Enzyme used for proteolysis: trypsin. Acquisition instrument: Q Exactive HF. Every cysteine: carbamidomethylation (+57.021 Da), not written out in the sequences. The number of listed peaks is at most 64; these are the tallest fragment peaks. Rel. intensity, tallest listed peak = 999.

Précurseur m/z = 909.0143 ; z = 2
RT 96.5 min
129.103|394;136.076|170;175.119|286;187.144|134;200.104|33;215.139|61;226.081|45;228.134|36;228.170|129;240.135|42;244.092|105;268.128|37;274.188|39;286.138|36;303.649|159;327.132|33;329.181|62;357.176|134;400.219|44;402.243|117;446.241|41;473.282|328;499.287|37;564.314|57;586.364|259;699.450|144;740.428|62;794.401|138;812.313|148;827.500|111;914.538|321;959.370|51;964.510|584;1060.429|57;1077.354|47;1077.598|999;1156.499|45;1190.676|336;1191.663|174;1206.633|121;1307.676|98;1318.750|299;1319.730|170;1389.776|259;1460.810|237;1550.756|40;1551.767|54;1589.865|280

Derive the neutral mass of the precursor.
Take the m/z, subtract 1.00728, multiply what remains by 2, and you get 1816.014 Da.

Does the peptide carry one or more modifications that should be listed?
Nope.

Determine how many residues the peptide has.
Number of residues: 16.

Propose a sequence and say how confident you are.
1) VKEAAQILGLTEFLER | 0.99

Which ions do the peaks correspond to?
y9 1077.60; y8 964.51; y10 1190.68; y11 1318.75; y1 175.12; y14 1589.87; y12 1389.78; y13 1460.81; y6 794.40; LT-CO internal 187.14; b2 228.17; b7 740.43; KEA internal 329.18; LT internal 215.14; y4 564.31; y3-NH3 400.22; b5 499.29; AQ internal 200.10
Probable co-eluting peptide: CPHCGTVFTINETEYSQLLAQVR [z=3] - y2 274.19; y3 402.24; y4 473.28; y5 586.36; y6 699.45; b7 812.31; y8 914.54; b9 1060.43